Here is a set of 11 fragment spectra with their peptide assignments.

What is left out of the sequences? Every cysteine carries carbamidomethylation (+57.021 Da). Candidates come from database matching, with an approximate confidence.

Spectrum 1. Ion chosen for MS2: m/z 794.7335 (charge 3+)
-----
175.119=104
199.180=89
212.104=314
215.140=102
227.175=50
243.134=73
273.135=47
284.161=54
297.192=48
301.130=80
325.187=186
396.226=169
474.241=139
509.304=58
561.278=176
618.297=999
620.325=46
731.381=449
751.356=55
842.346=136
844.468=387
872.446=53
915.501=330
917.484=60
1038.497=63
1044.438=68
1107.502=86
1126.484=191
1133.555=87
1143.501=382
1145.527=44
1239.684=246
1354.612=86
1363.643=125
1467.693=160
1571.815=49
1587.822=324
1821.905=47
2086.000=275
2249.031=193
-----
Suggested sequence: LSTPCNQENVPNIALLGSGGGQR (90%)
Formula: C98H164N32O35S
Theoretical neutral mass: 2381.1758 Da
Bonds covered: 10 of 22
Species: Danio rerio
Observed mass: 2381.179 Da
Fragment assignments: y(7) = 618.297, y(8) = 731.381, y(9) = 844.468, b(10) = 1143.501, y(10) = 915.501, int. PN = 212.104, y(13) = 1239.684, b(10)-NH3 = 1126.484, int. PNI = 325.187, y(6) = 561.278, int. PNIA = 396.226, b(13) = 1467.693, y(5) = 474.241, y(1) = 175.119, int. LL-CO = 199.180, b(12) = 1354.612, b(9) = 1044.438, b(3)-H2O = 284.161, int. LL = 227.175, b(17) = 1821.905

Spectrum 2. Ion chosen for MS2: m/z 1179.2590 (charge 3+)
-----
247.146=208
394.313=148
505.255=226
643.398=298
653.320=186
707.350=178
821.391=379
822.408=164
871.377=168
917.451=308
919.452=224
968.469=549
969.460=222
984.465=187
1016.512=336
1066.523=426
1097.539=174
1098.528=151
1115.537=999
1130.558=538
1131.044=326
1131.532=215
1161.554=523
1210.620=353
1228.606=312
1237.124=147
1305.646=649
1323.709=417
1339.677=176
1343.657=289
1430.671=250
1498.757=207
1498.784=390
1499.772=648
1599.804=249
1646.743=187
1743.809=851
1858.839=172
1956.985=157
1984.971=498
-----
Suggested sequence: ILIPLSGTGDQDIIELNPSESDIFFNTTGCLR (90%)
Formula: C155H247N39O53S
Theoretical neutral mass: 3534.7552 Da
Bonds covered: 12 of 31
Species: Danio rerio
Observed mass: 3534.755 Da
Fragment assignments: y(9) = 1115.537, y(15) = 1743.809, y(8) = 968.469, b(13) = 1323.709, y(7) = 821.391, b(12) = 1210.620, y(10) = 1228.606, y(11) = 1343.657, y(12) = 1430.671, y(4) = 505.255, y(14) = 1646.743, y(6) = 707.350, y(9)-H2O = 1097.539, y(19)-NH3++ = 1098.528

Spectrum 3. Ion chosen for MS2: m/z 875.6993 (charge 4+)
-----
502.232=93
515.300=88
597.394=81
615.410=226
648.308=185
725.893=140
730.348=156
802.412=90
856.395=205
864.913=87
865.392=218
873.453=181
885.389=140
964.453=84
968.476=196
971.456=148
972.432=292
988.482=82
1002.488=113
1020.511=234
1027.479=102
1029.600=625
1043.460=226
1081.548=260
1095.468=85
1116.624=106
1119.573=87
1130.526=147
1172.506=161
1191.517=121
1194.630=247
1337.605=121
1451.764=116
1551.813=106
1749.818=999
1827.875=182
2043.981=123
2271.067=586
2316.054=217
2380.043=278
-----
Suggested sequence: RTQFDPLAEFEHEAGVNTLDLSPAGTLLATGTK (90%)
Formula: C154H243N41O52
Theoretical neutral mass: 3498.7631 Da
Bonds covered: 8 of 32
Species: Danio rerio
Observed mass: 3498.768 Da
Fragment assignments: y(11) = 1029.600, b(20) = 2271.067, y(31)+++ = 1081.548, b(15)-NH3++ = 856.395, b(5) = 648.308, b(16) = 1827.875, b(17)++ = 971.456, y(12) = 1116.624, y(11)++ = 515.300, b(15)++ = 864.913

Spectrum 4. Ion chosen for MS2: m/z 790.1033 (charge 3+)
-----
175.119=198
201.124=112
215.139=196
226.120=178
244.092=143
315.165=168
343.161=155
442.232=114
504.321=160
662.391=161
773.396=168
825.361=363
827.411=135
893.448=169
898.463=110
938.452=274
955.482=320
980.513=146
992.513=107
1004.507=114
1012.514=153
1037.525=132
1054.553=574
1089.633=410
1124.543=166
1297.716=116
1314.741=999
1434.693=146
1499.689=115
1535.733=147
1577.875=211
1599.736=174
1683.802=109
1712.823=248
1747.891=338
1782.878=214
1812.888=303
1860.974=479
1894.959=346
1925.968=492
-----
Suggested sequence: KVENEVQAGVPQGGSLLASPFLK (90%)
Formula: C106H174N28O33
Theoretical neutral mass: 2367.2798 Da
Bonds covered: 6 of 22
Species: Danio rerio
Observed mass: 2367.288 Da
Fragment assignments: y(13) = 1314.741, b(10) = 1054.553, y(11) = 1089.633, b(9) = 955.482, b(9)-NH3 = 938.452, int. GGSL = 315.165, y(6) = 662.391, y(4) = 504.321, int. VEN = 343.161, b(10)-NH3 = 1037.525, y(13)-NH3 = 1297.716, b(8) = 898.463

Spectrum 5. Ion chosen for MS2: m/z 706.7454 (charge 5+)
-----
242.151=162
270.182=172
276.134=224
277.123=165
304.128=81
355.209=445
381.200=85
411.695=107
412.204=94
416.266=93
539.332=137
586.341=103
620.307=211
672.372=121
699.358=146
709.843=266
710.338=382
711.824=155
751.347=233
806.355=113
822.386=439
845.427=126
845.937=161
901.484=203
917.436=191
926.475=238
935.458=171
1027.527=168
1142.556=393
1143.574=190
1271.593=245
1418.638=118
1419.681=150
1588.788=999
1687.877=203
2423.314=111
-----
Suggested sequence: FQSSAVMALQESSEAYLVGLFEDTNLCAIHAK (90%)
Formula: C155H241N39O51S2
Theoretical neutral mass: 3528.6905 Da
Bonds covered: 15 of 31
Species: Danio rerio
Observed mass: 3528.691 Da
Fragment assignments: y(14) = 1588.788, y(3) = 355.209, b(8) = 822.386, y(10) = 1142.556, y(12)++ = 709.843, y(11) = 1271.593, y(8) = 926.475, b(7) = 751.347, b(2) = 276.134, b(6) = 620.307, y(15) = 1687.877, int. LVG = 270.182, b(9) = 935.458, y(9) = 1027.527, int. LQ = 242.151, y(6) = 699.358, y(5) = 539.332

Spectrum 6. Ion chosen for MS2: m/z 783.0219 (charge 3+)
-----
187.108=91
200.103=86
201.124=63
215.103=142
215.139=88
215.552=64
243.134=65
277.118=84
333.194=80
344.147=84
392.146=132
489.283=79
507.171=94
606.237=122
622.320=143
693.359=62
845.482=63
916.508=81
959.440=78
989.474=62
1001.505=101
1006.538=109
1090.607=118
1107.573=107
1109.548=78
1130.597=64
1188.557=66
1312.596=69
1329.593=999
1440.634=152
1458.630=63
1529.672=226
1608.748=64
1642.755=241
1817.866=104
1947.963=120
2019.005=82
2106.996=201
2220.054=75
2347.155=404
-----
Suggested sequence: VDFEDVIAEPDGTHSMDGVWK (90%)
Formula: C103H151N25O36S
Theoretical neutral mass: 2346.0474 Da
Bonds covered: 9 of 20
Species: Danio rerio
Observed mass: 2346.044 Da
Fragment assignments: y(12) = 1329.593, y(15) = 1642.755, y(14) = 1529.672, y(13)-H2O = 1440.634, b(2) = 215.103, int. DFE = 392.146, b(5) = 606.237, int. DFED = 507.171, a(2) = 187.108, int. FE = 277.118, int. EDV = 344.147, y(2) = 333.194, y(4) = 489.283, y(8) = 959.440, y(13) = 1458.630

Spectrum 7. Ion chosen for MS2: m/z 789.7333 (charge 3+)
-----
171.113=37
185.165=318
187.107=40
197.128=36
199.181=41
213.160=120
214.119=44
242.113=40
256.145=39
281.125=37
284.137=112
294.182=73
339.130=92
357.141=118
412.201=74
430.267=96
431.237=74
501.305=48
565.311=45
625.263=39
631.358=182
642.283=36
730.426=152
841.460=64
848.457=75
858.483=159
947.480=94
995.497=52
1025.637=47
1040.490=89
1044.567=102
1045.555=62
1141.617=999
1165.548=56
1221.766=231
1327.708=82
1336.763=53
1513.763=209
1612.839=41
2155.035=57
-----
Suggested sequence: IVGGQNADVGEWPWQVSLHFK (99%)
Formula: C110H159N29O30
Theoretical neutral mass: 2366.1808 Da
Bonds covered: 11 of 20
Species: Danio rerio
Observed mass: 2366.178 Da
Fragment assignments: y(9) = 1141.617, a(2) = 185.165, y(12) = 1513.763, y(5) = 631.358, y(7) = 858.483, y(6) = 730.426, b(2) = 213.160, y(8) = 1044.567, b(11) = 1040.490, y(10) = 1327.708, int. PWQ = 412.201, y(3) = 431.237, y(2) = 294.182, y(7)-NH3 = 841.460, y(19) = 2155.035, int. VGG = 214.119, y(13) = 1612.839, int. VS = 187.107

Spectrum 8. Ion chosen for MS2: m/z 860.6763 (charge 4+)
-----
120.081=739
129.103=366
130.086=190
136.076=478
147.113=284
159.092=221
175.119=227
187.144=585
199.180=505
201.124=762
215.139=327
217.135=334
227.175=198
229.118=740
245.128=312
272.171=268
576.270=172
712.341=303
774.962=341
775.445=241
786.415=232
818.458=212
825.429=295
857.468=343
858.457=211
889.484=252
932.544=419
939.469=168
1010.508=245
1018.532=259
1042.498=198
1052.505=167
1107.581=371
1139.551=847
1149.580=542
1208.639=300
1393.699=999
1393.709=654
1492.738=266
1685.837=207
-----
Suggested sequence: VHEFQAINAEVVACSVDSQFTHLAWINTPR (90%)
Formula: C153H231N43O46S
Theoretical neutral mass: 3438.6779 Da
Bonds covered: 11 of 29
Species: Danio rerio
Observed mass: 3438.676 Da
Fragment assignments: b(10) = 1139.551, immonium F = 120.081, y(7) = 857.468, b(6) = 712.341, y(10) = 1208.639, b(7) = 825.429, y(2) = 272.171, b(9) = 1010.508, y(6) = 786.415, y(1) = 175.119, immonium W = 159.092, y(14) = 1685.837, b(8) = 939.469

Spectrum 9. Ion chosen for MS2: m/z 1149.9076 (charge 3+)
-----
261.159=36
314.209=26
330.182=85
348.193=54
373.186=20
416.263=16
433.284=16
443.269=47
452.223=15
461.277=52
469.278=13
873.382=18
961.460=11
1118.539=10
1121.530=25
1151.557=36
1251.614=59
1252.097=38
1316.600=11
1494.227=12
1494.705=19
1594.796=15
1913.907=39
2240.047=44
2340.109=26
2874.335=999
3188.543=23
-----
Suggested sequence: IFSLLPFQYVYYPYSAEDEQPCLPVRPR (90%)
Formula: C163H235N37O44S
Theoretical neutral mass: 3446.7009 Da
Bonds covered: 7 of 27
Observed mass: 3446.701 Da
Fragment assignments: y(23) = 2874.335, b(3)-H2O = 330.182, y(20)++ = 1251.614, b(3) = 348.193, b(4) = 461.277, b(4)-H2O = 443.269, y(18) = 2240.047, y(16) = 1913.907, b(2) = 261.159, int. SLL = 314.209, int. PFQ = 373.186, a(4) = 433.284, y(24)++ = 1494.227

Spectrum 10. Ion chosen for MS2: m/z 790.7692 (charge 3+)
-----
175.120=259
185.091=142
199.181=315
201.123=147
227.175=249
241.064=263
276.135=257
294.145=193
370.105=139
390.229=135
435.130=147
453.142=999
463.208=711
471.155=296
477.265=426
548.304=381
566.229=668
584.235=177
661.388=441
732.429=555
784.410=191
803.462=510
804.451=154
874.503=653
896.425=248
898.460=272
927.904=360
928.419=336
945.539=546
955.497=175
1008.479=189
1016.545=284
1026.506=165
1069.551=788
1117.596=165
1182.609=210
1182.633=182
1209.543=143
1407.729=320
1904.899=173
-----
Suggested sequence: KLELDIGEGNIATAAAAALASAATK (90%)
Formula: C102H176N28O36
Theoretical neutral mass: 2369.2802 Da
Bonds covered: 11 of 24
Species: Danio rerio
Observed mass: 2369.286 Da
Fragment assignments: b(10) = 1069.551, y(10) = 874.503, y(8) = 732.429, y(11) = 945.539, y(9) = 803.462, y(7) = 661.388, y(5) = 477.265, y(6) = 548.304, b(14)-H2O = 1407.729, b(16)++ = 784.410, b(11) = 1182.633, b(9) = 955.497, y(4) = 390.229

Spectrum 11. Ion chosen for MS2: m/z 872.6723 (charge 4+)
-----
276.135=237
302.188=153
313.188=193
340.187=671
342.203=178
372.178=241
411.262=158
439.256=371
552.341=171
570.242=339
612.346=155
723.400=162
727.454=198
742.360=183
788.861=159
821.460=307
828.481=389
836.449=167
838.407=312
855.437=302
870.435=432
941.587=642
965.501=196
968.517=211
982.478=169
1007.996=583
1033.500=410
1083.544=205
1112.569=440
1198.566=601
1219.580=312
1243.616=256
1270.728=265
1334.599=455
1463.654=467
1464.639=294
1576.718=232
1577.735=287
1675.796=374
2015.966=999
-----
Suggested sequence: AAGLWDQLLDDFQPEIVIEDWYEESQLHK (99%)
Formula: C160H231N37O51
Theoretical neutral mass: 3486.6620 Da
Bonds covered: 15 of 28
Species: Danio rerio
Observed mass: 3486.660 Da
Fragment assignments: int. PEI = 340.187, b(11) = 1198.566, y(16)++ = 1007.996, y(11) = 1463.654, y(10) = 1334.599, y(7) = 870.435, y(8) = 1033.500, y(13) = 1675.796, int. PEIV = 439.256, y(13)++ = 838.407, y(9) = 1219.580, b(8) = 855.437, int. FQ = 276.135, y(12) = 1576.718, b(9) = 968.517, b(10) = 1083.544, b(4) = 313.188, b(7) = 742.360, int. LLD = 342.203, int. PEIVI = 552.341, y(12)++ = 788.861, y(5) = 612.346

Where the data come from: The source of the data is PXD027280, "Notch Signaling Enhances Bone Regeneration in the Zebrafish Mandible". The material is from Danio rerio. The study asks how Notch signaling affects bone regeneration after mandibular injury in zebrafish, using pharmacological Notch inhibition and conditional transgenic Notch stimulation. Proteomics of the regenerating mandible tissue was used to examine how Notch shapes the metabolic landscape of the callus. Enzymatic digestion was performed using trypsin. The peptides were measured on Q Exactive HF. Where isotope peaks gave a fragment's charge, it was converted to its singly charged m/z.